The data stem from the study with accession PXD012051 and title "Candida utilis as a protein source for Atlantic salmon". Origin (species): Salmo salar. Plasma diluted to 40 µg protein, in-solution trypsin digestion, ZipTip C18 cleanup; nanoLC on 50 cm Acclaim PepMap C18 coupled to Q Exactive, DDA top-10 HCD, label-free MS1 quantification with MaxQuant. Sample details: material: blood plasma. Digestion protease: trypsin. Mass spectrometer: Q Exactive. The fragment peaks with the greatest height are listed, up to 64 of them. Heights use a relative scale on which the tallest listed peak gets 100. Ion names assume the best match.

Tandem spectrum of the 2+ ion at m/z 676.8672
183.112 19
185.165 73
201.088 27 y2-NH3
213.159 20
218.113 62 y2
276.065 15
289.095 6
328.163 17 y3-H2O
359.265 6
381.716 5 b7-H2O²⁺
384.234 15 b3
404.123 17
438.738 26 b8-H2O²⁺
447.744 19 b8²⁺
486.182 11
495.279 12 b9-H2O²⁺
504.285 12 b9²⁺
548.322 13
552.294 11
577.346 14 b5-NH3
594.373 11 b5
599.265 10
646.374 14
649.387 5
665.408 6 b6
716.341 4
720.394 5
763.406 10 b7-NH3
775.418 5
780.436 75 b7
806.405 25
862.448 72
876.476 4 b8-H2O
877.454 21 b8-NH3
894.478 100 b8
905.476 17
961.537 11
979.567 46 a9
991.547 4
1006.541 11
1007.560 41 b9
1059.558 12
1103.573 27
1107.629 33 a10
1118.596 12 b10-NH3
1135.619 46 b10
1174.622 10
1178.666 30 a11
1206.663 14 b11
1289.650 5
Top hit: QVRPIADNLQAQ (confidence 99%)
Formula: C57H97N19O19
Theoretical neutral mass: 1351.7208 Da
Mass error: -0.7 ppm
Share of listed intensity explained: 61%
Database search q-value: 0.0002
Species: Salmo salar